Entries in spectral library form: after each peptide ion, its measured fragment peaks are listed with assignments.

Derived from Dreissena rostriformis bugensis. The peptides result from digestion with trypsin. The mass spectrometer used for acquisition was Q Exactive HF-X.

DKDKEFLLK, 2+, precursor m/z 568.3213
<peaks>
101.071;0.09
102.055;0.18 <E immonium>
104.054;0.05
110.072;0.49
120.081;0.43 <F immonium>
129.102;1.00 <y1-H2O>
130.086;0.34 <y1-NH3>
133.043;0.22
136.076;0.29
141.065;0.09
147.113;0.51 <y1>
155.081;0.06
157.097;0.06
157.134;0.08
158.093;0.28
159.076;0.08
162.022;0.06
173.093;0.16
173.129;0.07
175.120;0.28
179.049;0.27
185.092;0.11
185.129;0.09
186.088;0.19
187.071;0.06
201.087;0.17
201.124;0.09
203.103;0.07
209.093;0.09
213.740;0.06
217.137;0.09
219.112;0.05
219.149;0.08
223.108;0.23
226.119;0.17 <b2-H2O>
228.134;0.06
240.134;0.06
244.094;0.06
244.130;0.09 <b2>
246.157;0.09
248.160;0.07
249.124;0.05
251.103;0.08
260.197;0.10 <y2>
261.158;0.05
266.160;0.07
272.124;0.06
274.118;0.06
284.172;0.13
290.147;0.09
301.187;0.05
321.069;0.12
322.053;0.09
333.155;0.27
339.079;0.26
347.202;0.07
359.155;0.05 <b3>
424.731;0.06
459.254;0.08
494.312;0.06
504.244;0.09
510.808;0.11 <y8(2+)>
520.348;0.06 <y4>
559.295;0.10
559.776;0.07
577.298;0.17
603.310;0.09
643.852;0.09
645.327;0.08
649.394;0.05 <y5>
660.349;0.07
683.348;0.18
687.339;0.10
688.325;0.09
705.354;0.41
706.349;0.08
724.366;0.07
734.348;0.12
755.383;0.07
768.437;0.34
771.409;0.06
777.492;0.06 <y6>
789.391;0.23
796.433;0.19
804.422;0.46
835.394;0.07
837.464;0.05
858.439;0.06 <b7-H2O>
863.399;0.09
865.423;0.06
876.451;0.11 <b7>
888.452;0.06
892.508;0.18 <y7>
893.524;0.06
928.457;0.10
934.440;0.17
951.492;0.36
956.450;0.06
989.511;0.08
1032.508;0.08
</peaks>
Confidence: 99%

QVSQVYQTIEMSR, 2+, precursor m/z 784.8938
<peaks>
101.071;0.12 <a1>
105.066;0.06
110.072;0.09
120.081;0.05
127.050;0.12
129.102;0.19
130.086;0.06
136.075;0.16 <Y immonium>
147.113;0.07
155.045;0.11
155.081;0.05
155.118;0.06
159.077;0.04
159.092;0.12
170.093;0.05
172.072;0.12
175.119;0.20 <y1>
182.129;0.26
183.113;0.38
185.092;0.06
187.072;0.08
198.087;0.15 <internal SQ-H2O>
200.139;0.63 <a2>
201.123;0.05
203.121;0.18
210.124;0.15 <b2-H2O>
211.108;0.07 <b2-NH3>
213.087;0.15
216.098;0.36 <internal SQ>
228.135;0.23 <b2>
231.117;0.10
234.145;0.12
244.166;0.05
262.151;0.07 <y2>
270.108;0.11
270.144;0.07
292.128;0.05 <internal YQ>
297.155;0.20 <b3-H2O>
298.139;0.12 <b3-NH3>
301.513;0.04
302.096;0.05
305.182;0.08
315.166;0.22 <b3>
367.124;0.05
369.176;0.06
378.151;0.05
381.140;0.05
393.192;0.15 <y3>
399.150;0.16
404.262;0.05
408.187;0.13
410.493;0.05
425.217;0.12 <b4-H2O>
426.198;0.22 <b4-NH3>
443.269;0.18
443.763;0.21
475.286;0.13
480.246;0.05
497.271;0.05
517.345;0.12
522.233;0.22 <y4>
524.283;0.05 <b5-H2O>
525.268;0.20 <b5-NH3>
534.217;0.04
542.295;0.05 <b5>
546.325;0.15
562.213;0.05
632.374;0.16
635.318;0.13 <y5>
720.300;0.06
731.440;0.06
736.366;0.28 <y6>
742.445;0.23
748.297;0.05
757.424;0.12
766.879;0.05
767.373;0.10
775.883;0.30 <precursor-H2O(2+)>
788.458;0.11
793.381;0.05
846.413;0.05 <y7-H2O>
847.394;0.07 <y7-NH3>
856.487;0.07
864.423;0.32 <y7>
885.515;0.53
992.472;0.05
1009.474;0.04 <y8-H2O>
1010.468;0.05 <y8-NH3>
1027.487;1.00 <y8>
1044.543;0.06
1050.570;0.05
1061.535;0.05
1077.484;0.07
1126.560;0.40 <y9>
1237.604;0.07
1243.614;0.06
1254.595;0.14
1295.494;0.05
1324.624;0.06 <y11-NH3>
1341.644;0.70 <y11>
</peaks>
Confidence: 99%